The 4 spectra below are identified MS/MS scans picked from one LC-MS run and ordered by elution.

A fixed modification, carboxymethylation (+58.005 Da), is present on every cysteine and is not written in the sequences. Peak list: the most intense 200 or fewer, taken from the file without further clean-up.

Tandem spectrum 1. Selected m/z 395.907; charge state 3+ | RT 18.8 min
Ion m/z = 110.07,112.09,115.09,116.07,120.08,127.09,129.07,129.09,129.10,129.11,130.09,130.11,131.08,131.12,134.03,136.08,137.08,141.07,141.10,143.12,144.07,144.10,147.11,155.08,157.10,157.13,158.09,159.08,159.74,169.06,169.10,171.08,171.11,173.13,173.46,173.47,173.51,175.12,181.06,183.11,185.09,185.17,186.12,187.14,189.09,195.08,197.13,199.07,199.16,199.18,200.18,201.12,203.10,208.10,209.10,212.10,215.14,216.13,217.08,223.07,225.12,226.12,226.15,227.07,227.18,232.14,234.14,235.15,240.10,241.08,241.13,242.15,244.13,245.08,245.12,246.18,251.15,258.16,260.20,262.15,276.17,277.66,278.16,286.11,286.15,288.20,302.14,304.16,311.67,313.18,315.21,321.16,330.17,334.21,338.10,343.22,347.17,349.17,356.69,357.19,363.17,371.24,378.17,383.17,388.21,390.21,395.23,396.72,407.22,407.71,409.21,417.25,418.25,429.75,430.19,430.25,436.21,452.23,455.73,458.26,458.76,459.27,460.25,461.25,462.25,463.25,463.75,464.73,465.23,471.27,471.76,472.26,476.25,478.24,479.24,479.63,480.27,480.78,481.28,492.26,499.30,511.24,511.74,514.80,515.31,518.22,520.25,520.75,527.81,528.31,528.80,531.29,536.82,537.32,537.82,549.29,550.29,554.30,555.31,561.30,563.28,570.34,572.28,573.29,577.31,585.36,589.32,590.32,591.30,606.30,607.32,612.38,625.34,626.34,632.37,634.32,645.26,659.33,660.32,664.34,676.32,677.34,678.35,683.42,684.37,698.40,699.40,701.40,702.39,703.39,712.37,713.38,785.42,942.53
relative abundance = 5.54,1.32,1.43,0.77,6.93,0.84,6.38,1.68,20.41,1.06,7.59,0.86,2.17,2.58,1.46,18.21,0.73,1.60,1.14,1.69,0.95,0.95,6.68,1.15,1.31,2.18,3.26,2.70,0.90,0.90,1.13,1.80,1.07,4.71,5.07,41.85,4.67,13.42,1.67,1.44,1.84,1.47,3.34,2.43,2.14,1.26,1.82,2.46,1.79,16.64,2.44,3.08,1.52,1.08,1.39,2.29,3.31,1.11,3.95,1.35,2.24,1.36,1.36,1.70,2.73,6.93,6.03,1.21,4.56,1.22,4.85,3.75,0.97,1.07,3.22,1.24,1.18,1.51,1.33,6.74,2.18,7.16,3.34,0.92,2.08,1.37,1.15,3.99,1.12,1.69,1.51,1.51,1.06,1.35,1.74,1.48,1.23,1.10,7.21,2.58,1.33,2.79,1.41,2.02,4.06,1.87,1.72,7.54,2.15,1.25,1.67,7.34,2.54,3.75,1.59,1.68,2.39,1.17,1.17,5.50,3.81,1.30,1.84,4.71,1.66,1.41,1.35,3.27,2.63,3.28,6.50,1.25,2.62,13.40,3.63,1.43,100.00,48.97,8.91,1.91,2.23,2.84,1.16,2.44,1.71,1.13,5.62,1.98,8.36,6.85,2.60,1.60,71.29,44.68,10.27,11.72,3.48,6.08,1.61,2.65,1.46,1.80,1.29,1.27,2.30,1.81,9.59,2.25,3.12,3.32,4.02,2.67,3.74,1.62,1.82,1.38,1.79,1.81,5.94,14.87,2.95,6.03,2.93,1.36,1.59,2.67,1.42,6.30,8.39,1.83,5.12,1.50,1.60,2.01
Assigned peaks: y1 +R 175.12 | y2 +S 262.15 | y3 +Q 390.21 | y4 +A 461.25 | y6 +IQ 702.39 | y7++ +R 429.75 | y8++ +T 480.27 | y9++ +I 536.82 | b2 +II 227.18 | y1-NH3 158.09 | y2-NH3 245.12 | y5-NH3 572.28 | y5-H2O++ 286.15 | y6-H2O 684.37 | y8-H2O++ 471.27 | y8-NH3++ 471.76 | y9-H2O++ 527.81 | a2 199.18 | IT-CO internal 187.14 | IT-H2O internal 197.13 | IT internal 215.14 | IQ internal 242.15 | TR internal 258.16 | ITR internal 371.24 | TRIQ internal 499.30 | Imm-R-NH3 112.09 | Imm-R 129.11 | a2 M+1 200.18 | y7++ M+1 430.25 | y4 M+1 462.25 | y8-NH3++ M+1 472.26 | y8++ M+1 480.78 | y8++ M+2 481.28 | y9++ M+1 537.32 | y9++ M+2 537.82 | y6 M+1 703.39
Proposed sequence: IITRIQAQSR 0.99
Formula: C50H92N18O15 | Bonds covered: 8 of 9 | Precursor neutral mass: 1184.699 Da | Order taken from the database: I5-Q6

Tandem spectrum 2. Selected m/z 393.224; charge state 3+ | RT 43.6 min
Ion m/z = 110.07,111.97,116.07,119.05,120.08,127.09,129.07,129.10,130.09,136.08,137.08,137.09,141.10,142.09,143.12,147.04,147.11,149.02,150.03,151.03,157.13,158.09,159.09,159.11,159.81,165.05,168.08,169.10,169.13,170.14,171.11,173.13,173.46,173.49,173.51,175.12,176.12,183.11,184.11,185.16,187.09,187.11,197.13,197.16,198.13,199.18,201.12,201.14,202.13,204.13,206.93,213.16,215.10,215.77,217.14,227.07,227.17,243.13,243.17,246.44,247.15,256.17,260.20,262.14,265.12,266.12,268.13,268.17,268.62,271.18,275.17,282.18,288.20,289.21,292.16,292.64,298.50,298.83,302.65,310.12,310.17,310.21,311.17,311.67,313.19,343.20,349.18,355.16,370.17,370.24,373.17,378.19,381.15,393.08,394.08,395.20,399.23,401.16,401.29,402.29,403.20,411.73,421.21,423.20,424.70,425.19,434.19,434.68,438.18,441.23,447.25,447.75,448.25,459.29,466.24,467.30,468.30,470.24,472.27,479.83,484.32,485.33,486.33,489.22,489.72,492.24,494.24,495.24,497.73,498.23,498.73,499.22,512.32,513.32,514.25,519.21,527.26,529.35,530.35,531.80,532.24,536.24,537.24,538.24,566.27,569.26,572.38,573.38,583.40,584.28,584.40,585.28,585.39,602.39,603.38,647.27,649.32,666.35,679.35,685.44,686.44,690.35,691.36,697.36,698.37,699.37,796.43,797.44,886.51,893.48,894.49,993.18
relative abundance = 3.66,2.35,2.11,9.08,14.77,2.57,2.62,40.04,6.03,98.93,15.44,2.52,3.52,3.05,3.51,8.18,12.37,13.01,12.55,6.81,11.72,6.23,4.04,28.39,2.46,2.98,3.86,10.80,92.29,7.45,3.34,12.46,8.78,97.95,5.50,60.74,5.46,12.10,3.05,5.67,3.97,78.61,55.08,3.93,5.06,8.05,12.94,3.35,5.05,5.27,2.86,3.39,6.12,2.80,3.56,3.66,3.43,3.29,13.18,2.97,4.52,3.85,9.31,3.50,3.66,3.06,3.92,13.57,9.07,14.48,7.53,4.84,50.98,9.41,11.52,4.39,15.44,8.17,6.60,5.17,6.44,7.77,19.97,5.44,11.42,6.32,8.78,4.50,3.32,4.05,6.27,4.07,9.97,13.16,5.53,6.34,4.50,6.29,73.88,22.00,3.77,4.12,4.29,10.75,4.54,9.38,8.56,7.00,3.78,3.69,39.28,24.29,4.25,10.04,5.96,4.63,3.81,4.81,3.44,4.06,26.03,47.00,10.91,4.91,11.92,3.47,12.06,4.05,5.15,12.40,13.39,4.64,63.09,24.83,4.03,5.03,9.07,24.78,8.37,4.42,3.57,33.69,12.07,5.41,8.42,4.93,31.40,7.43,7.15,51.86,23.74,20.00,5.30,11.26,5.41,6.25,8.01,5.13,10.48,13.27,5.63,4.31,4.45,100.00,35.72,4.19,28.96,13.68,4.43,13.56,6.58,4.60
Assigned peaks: y1 +R 175.12 | y2 +L 288.20 | y3 +I 401.29 | y4 +Q 529.35 | b2 +YK 292.16 | b3 +E 421.21 | b4 +D 536.24 | b4++ 268.62 | b5 +L 649.32 | y1-NH3 158.09 | y2-NH3 271.18 | y4-NH3 512.32 | b3-H2O 403.20 | b4-NH3 519.21 | KED-H2O internal 355.16 | KED internal 373.17 | Imm-Y 136.08 | Imm-Y M+1 137.08 | y1 M+1 176.12 | y2 M+1 289.21 | y3 M+1 402.29 | y4-NH3 M+1 513.32 | y4 M+1 530.35 | b4 M+1 537.24 | b4 M+2 538.24
Proposed sequence: YKEDLQILR 0.99
Formula: C53H88N14O16 | Bonds covered: 7 of 8 | Precursor neutral mass: 1176.650 Da | Order taken from the database: Y1-K2

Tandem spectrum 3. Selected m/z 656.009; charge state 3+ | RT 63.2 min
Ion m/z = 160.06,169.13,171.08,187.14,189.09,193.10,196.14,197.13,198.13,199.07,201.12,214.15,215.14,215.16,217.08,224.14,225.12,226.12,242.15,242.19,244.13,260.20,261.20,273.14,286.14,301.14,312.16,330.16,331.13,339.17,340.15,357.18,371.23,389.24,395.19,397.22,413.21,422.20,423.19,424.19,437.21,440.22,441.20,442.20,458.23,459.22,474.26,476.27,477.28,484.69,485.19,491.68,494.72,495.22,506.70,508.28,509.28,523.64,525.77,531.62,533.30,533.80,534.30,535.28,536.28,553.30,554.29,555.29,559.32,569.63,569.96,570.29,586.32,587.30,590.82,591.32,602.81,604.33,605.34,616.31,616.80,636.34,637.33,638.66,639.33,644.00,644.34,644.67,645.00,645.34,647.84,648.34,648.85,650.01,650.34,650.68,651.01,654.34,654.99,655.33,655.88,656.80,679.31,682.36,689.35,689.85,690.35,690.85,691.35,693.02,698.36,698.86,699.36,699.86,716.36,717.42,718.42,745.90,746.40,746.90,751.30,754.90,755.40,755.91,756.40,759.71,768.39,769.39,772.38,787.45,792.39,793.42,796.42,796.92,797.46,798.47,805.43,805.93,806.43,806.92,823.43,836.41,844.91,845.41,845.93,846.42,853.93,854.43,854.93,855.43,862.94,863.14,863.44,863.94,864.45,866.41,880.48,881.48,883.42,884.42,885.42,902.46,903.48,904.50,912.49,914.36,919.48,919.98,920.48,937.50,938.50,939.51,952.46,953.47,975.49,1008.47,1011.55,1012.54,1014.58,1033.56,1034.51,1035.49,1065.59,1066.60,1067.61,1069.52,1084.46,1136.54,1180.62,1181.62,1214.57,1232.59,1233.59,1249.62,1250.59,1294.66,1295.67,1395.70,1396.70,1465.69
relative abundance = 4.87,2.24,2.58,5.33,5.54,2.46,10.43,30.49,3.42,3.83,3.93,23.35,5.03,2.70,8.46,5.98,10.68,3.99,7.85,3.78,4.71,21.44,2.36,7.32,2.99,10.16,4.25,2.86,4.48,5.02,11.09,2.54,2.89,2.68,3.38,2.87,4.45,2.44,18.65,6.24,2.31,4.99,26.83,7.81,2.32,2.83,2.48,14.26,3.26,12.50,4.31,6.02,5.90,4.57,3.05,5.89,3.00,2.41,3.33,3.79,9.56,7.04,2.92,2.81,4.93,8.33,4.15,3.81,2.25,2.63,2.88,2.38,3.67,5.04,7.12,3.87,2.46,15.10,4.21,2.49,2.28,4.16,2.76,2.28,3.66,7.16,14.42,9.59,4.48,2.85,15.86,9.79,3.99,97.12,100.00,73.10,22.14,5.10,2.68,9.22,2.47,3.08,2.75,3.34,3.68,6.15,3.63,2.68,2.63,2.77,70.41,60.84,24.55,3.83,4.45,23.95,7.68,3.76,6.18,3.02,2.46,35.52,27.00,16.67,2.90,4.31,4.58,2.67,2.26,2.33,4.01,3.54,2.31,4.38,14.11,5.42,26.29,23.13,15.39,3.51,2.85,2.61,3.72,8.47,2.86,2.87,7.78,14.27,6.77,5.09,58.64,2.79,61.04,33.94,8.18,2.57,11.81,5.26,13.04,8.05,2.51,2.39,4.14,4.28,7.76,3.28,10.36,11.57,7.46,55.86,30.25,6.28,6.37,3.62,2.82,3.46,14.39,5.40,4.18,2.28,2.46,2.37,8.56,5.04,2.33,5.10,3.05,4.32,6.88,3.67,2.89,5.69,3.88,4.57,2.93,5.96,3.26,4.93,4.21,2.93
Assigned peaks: y2 +LK 260.20 | y3 +E 389.24 | y4 +S 476.27 | y5 +Q 604.33 | y6 +L 717.42 | y7 +Y 880.48 | y8 +G 937.50 | y9 +K 1065.59 | y9++ 533.30 | y10 +D 1180.62 | y10++ 590.82 | y11 +N 1294.66 | y11++ 647.84 | y12 +T 1395.70 | y12++ 698.36 | y13++ +L 754.90 | y14++ +T 805.43 | y15++ +D 862.94 | y16++ +L 919.48 | b2 +QL 242.15 | b3 +D 357.18 | b4 +T 458.23 | b11 1249.62 | y2-H2O 242.19 | y3-H2O 371.23 | y5-H2O 586.32 | y5-NH3 587.30 | y11-NH3++ 639.33 | y12-H2O++ 689.35 | y12-NH3++ 689.85 | y13-H2O++ 745.90 | y13-NH3++ 746.40 | y14-H2O++ 796.42 | y15-H2O++ 853.93 | y15-NH3++ 854.43 | b2-H2O 224.14 | b2-NH3 225.12 | b3-H2O 339.17 | b3-NH3 340.15 | b4-H2O 440.22 | b4-NH3 441.20 | b5-H2O 553.30 | b6-H2O 654.34 | b7-H2O 768.39 | b8-H2O 883.42 | b10-NH3 1069.52 | b11-NH3 1232.59 | b11-H2O++ 616.31 | b15-H2O++ 844.91 | a2 214.15 | parent-H2O+++ 650.01 | TL-CO internal 187.14 | DT-CO internal 189.09 | TL-H2O internal 197.13 | DT-H2O internal 199.07 | TL internal 215.14 | DT internal 217.08 | DK internal 244.13 | LDT-H2O internal 312.16 | LDT internal 330.16 | TND internal 331.13 | TNDK internal 459.22 | TL-H2O internal M+1 198.13 | a2 M+1 215.16 | y2 M+1 261.20 | b4-NH3 M+1 442.20 | y4 M+1 477.28 | y9++ M+1 533.80 | y9++ M+2 534.30 | y10++ M+1 591.32 | y5 M+1 605.34 | y11++ M+1 648.34 | parent-H2O+++ M+1 650.34 | parent-H2O+++ M+2 650.68 | parent-H2O+++ M+3 651.01 | y12-NH3++ M+1 690.35 | y12-NH3++ M+2 690.85 | y12++ M+1 698.86 | y12++ M+2 699.36 | y12++ M+3 699.86 | y6 M+1 718.42 | y13-NH3++ M+1 746.90 | y13++ M+1 755.40 | y13++ M+2 755.91 | b7-H2O M+1 769.39 | y14-H2O++ M+1 796.92 | y14++ M+1 805.93 | y14++ M+2 806.43 | y14++ M+3 806.92 | y15-NH3++ M+1 854.93 | y15-NH3++ M+2 855.43 | y15++ M+1 863.44 | y15++ M+2 863.94 | y15++ M+3 864.45 | y7 M+1 881.48 | b8-H2O M+1 884.42 | b8-H2O M+2 885.42 | y16++ M+1 919.98 | y8 M+1 938.50 | y8 M+2 939.51 | y9 M+1 1066.60 | y9 M+2 1067.61 | y10 M+1 1181.62 | b11-NH3 M+1 1233.59 | y11 M+1 1295.67 | y12 M+1 1396.70
Proposed sequence: QLDTLTNDKGYLQSELK 0.99
Formula: C85H140N22O31 | Bonds covered: 15 of 16 | Precursor neutral mass: 1965.005 Da | Order taken from the database: L16-K17

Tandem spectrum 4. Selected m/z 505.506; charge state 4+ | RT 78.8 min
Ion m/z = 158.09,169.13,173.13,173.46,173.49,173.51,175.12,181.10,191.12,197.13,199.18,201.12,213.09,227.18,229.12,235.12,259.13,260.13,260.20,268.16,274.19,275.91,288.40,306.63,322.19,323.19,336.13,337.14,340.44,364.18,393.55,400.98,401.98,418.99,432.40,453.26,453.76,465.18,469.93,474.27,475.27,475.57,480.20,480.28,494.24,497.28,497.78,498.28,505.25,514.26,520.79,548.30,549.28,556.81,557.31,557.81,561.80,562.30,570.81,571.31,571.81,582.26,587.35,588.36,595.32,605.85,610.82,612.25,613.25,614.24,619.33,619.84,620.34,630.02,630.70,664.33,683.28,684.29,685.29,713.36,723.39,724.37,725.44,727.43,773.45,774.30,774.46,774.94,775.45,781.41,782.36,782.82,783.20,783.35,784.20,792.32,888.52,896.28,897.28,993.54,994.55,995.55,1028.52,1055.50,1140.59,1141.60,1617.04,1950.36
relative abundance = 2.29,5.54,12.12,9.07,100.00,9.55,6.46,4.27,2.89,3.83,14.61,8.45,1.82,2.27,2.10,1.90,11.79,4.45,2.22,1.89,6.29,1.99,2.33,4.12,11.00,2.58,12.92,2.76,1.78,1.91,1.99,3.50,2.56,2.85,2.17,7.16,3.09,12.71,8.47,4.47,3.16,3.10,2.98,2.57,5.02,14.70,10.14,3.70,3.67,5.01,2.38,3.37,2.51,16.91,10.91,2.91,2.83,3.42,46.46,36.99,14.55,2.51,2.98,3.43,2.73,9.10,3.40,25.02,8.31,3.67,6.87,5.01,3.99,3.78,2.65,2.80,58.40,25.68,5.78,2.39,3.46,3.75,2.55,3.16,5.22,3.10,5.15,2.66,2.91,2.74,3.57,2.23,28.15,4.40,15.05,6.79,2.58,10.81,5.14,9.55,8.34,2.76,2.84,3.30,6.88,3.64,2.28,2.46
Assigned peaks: y1 +R 175.12 | y2 +C 336.13 | y3 +E 465.18 | y4 +F 612.25 | y4++ 306.63 | y5 +A 683.28 | y6 +V 782.36 | b9 993.54 | b9++ 497.28 | b10++ +F 570.81 | b11++ +P 619.33 | b13+++ +VA 469.93 | y1-NH3 158.09 | b10-H2O++ 561.80 | b10-NH3++ 562.30 | b11-NH3++ 610.82 | y2 M+1 337.14 | b9++ M+1 497.78 | b10++ M+1 571.31 | b10++ M+2 571.81 | y4 M+1 613.25 | b11++ M+1 619.84 | b11++ M+2 620.34 | y5 M+1 684.29 | y5 M+2 685.29 | b9 M+1 994.55 | b9 M+2 995.55
Proposed sequence: LKDVHETLGFPVAFECR 0.99
Formula: C91H139N23O27S | Bonds covered: 8 of 16 | Precursor neutral mass: 2017.995 Da | Order taken from the database: L1-G9

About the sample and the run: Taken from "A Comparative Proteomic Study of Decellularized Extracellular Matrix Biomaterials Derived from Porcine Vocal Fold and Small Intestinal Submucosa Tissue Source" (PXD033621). The sample was taken from Sus scrofa. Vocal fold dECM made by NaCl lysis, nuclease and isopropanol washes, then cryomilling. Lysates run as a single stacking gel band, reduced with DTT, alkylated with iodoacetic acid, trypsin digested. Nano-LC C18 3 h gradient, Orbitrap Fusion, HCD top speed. The sample: material: vocal fold; treatment: decellularized. Proteolysis: trypsin. Data were collected on Orbitrap Fusion.